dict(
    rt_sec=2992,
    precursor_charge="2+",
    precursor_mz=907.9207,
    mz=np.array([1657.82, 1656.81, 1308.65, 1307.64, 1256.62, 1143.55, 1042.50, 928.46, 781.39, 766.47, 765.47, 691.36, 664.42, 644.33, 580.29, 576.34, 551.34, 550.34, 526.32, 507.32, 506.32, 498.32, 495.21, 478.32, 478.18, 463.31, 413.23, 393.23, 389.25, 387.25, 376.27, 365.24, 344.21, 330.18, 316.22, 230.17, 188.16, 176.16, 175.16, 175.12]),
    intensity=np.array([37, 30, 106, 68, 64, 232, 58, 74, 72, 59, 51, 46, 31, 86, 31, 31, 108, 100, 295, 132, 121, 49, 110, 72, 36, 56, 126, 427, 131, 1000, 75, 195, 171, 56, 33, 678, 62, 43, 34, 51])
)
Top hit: (tmt)-NC(triox)LTNFHGM(ox)DLTR
Probability correct: 40%
Measured neutral mass: 1813.827 Da
Peak annotations: cleaved tag 230.17 | y10-CH4SO 1143.55 | b1 344.21 | y3 389.25 | b2 495.21 | y6-CH4SO 644.33 | y7-CH4SO 781.39 | y9-CH4SO 1042.50 | y1 175.12 | b2-NH3 478.18 | a1 316.22 | a3 580.29

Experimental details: The study covers Homo sapiens and Mus musculus. The sample: method: TMT isobaric labelling, high pH reversed-phase fractionation, nanoLC-MS/MS DDA; fraction: fraction 11. Proteolysis was carried out with trypsin. Fragmentation used: HCD.